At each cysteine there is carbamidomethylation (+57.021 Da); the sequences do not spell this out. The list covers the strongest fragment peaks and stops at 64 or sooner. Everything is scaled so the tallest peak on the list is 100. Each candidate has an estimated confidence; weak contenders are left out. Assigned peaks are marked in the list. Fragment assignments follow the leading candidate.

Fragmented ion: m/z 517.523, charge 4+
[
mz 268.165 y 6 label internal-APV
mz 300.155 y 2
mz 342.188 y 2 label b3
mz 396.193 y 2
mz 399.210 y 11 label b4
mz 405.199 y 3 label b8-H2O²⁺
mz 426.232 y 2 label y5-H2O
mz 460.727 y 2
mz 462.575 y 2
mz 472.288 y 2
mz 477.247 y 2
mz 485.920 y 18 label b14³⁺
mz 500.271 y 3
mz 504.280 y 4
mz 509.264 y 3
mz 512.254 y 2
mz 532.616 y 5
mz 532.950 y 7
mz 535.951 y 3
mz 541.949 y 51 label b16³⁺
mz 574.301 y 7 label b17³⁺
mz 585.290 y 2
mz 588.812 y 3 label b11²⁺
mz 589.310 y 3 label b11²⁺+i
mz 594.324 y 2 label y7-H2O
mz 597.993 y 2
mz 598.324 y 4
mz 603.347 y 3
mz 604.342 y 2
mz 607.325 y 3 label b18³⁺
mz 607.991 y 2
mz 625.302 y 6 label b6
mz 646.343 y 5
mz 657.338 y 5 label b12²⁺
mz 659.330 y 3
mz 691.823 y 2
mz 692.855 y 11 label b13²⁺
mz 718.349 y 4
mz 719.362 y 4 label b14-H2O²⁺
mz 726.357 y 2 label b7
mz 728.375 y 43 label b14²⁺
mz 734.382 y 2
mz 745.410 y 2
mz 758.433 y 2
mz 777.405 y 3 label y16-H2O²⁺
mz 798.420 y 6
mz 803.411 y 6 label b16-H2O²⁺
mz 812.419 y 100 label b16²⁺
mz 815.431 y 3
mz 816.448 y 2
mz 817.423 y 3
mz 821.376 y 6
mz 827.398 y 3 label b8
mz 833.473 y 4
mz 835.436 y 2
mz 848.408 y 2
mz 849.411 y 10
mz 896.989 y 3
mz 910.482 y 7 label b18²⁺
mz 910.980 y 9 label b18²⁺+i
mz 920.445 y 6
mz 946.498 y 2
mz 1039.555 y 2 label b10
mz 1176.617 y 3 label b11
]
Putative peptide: RGQGPETTIVHHAAPAPVAAS
P(correct): 99%
Alternatives: none in contention
Chemical formula: C89H143N29O28
Monoisotopic mass: 2066.0657 Da
Backbone bonds with an ion: 13 of 20
Observed mass: 2066.063 Da
Termini: one end was not made by the enzyme

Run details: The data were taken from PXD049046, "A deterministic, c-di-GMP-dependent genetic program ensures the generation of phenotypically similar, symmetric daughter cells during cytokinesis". The biological source of the sample is Myxococcus xanthus. Sample details: material: cells; treatment: biotin 100 µM and cephalexin 35 µg/ml; time: 4 h; medium: 1% CTT liquid medium; extract: streptavidin enrichment of biotinylated proteins, on-bead tryptic digest. Proteins were digested with trypsin. The fragmentation method was HCD, and the measurements were made on Orbitrap Exploris 480.